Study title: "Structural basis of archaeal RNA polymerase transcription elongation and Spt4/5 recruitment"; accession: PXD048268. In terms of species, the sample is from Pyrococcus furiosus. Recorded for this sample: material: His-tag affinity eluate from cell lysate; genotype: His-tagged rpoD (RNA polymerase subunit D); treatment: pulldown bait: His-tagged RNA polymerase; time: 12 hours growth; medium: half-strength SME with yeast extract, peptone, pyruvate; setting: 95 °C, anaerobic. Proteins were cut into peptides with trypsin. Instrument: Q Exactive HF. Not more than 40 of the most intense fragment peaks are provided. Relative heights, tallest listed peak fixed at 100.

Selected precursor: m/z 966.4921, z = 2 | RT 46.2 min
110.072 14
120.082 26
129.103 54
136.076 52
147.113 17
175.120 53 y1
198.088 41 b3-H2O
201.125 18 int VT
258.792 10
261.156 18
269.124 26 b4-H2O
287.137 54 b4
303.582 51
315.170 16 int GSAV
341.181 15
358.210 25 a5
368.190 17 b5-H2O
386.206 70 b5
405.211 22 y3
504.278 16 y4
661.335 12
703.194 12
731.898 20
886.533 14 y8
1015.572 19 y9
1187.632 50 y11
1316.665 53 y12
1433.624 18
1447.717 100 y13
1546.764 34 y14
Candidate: AGSAVVMEGDEILGVVTER
How sure: firm
Alternative assignments: none
Elemental formula: C81H138N22O30S; Calculated monoisotopic mass: 1930.9670 Da; Matched intensity: 66%; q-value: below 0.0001; Source protein: Inosine-5'-monophosphate dehydrogenase related protein II (PF1953, Q8TZN4); Protein positions: 36-54; Observed mass: 1930.970 Da